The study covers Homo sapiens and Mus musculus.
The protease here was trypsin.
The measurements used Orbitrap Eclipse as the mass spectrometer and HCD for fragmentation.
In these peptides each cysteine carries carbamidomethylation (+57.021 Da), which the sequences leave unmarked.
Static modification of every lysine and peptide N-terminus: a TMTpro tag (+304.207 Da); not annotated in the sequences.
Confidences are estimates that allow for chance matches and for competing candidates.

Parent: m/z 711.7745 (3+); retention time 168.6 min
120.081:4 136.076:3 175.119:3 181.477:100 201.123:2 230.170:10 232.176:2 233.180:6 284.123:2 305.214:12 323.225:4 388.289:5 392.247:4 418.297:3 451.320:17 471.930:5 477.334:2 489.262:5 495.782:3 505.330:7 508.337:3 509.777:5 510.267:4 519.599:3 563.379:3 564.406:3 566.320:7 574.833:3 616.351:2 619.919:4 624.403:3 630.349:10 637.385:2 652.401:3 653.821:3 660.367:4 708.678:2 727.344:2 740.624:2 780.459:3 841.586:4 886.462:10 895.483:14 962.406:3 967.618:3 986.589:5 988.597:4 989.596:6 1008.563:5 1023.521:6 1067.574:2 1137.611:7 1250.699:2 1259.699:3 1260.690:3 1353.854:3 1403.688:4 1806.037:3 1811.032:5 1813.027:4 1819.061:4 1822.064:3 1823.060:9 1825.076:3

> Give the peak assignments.
* 451.320 = y1 +K
* 563.379 = y4(2+) +ELK
* 619.919 = y5(2+) +L
* 1353.854 = y6 +D
* 392.247 = b1 +S
* 505.330 = b2 +L
* 652.401 = b3 +F
* 780.459 = b4 +Q
* 895.483 = b5 +D
* 1008.563 = b6 +L
* 1137.611 = b7 +E
* 1250.699 = b8 +L
* 477.334 = a2
* 624.403 = a3
* 120.081 = imm. F
* 305.214 = tag ion

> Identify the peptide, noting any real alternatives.
SLFQDLELKK (almost certain)

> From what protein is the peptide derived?
Glutamate receptor 2 (GRIA2, P42262, Homo sapiens), residues 194 to 203; it is shared, with other genes numbering 1.